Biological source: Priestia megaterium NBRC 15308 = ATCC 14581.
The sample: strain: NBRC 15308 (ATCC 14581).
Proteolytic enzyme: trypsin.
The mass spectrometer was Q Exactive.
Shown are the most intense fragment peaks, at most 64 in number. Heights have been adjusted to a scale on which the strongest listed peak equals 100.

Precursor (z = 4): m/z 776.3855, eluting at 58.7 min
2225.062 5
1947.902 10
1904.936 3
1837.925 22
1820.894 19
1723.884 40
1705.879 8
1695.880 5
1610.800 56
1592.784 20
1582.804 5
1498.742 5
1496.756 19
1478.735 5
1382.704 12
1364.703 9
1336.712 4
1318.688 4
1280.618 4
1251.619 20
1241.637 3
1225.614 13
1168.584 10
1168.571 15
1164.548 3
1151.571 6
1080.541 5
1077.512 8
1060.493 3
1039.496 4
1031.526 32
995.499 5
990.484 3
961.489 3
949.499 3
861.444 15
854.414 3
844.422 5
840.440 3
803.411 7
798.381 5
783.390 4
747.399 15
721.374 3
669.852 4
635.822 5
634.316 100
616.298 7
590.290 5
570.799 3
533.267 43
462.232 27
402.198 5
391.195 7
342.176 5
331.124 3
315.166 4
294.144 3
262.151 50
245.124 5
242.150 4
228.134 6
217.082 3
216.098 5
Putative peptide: LGAYQNRLDHTINNLNTSSENLTAAESR
Confidence: 0.70
Runners-up: LGAYQNRLDHTINNLNTSSENITAAESR, 0.30
Precursor neutral mass: 3101.513 Da
Fragment assignments for the first candidate: 262.151 is y2 +SR, 391.195 is y3 +E, 462.232 is y4 +A, 634.316 is y6 +TA, 747.399 is y7 +L, 861.444 is y8 +N, 990.484 is y9 +E, 1077.512 is y10 +S, 1164.548 is y11 +S, 242.150 is b3 +LGA, 533.267 is b5 +YQ, 803.411 is b7 +NR, 1031.526 is b9 +LD, 1168.584 is b10 +H, 1382.704 is b12 +TI, 1496.756 is b13 +N, 1610.800 is b14 +N, 1723.884 is b15 +L, 1837.925 is b16 +N, 245.124 is y2-NH3, 616.298 is y6-H2O, 844.422 is y8-NH3, 1060.493 is y10-NH3, 1251.619 is b11-H2O, 1364.703 is b12-H2O, 1478.735 is b13-H2O, 1592.784 is b14-H2O, 1705.879 is b15-H2O, 1820.894 is b16-NH3, 2225.062 is b20-NH3, 1582.804 is a14, 1695.880 is a15, 216.098 is int(NT), 217.082 is int(SE), 228.134 is int(IN), 331.124 is int(SEN), 342.176 is int(INN)